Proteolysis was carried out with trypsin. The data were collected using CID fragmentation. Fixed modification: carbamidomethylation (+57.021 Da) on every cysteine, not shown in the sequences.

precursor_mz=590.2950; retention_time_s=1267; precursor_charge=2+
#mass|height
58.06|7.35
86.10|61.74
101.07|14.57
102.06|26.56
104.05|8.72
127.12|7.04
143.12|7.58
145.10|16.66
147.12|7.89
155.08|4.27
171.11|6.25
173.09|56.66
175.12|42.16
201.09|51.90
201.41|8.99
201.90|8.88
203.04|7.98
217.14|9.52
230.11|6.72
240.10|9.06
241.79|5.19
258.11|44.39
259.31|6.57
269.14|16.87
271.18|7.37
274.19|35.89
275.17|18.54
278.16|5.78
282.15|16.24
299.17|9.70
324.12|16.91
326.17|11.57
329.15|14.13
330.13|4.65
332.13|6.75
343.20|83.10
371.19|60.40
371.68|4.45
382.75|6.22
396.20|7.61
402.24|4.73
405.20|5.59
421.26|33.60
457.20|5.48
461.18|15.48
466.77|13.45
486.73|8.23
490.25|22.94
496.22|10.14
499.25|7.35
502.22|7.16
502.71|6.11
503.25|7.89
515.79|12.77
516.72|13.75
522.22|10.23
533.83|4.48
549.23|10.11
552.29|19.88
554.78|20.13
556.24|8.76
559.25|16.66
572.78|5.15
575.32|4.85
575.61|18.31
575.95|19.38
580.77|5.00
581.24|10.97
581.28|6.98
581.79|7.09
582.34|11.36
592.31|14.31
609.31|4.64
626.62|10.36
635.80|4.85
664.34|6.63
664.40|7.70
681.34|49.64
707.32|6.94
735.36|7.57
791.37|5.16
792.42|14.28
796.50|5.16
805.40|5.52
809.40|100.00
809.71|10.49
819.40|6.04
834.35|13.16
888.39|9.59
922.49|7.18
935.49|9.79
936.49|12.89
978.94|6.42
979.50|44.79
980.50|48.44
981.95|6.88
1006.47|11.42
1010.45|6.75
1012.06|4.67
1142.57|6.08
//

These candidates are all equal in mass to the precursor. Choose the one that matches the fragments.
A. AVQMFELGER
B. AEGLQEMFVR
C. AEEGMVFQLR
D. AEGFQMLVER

Answer: B (AEGLQEMFVR).

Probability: 99%
Labelled peaks:
  175.12 y1
  274.19 y2
  421.26 y3
  552.29 y4
  681.34 y5
  809.40 y6
  405.20 y6++
  922.49 y7
  979.50 y8
  490.25 y8++
  554.78 y9++
  201.09 b2
  258.11 b3
  371.19 b4
  499.25 b5
  791.37 y6-H2O
  396.20 y6-H2O++
  240.10 b3-H2O
  888.39 b8-H2O
  173.09 a2
  230.11 a3
  343.20 a4
  581.28 prec-H2O++
  581.79 prec-NH3++
  171.11 int GL
  86.10 imm. L/I
  102.06 imm. E
  104.05 imm. M
  980.50 y8 isotope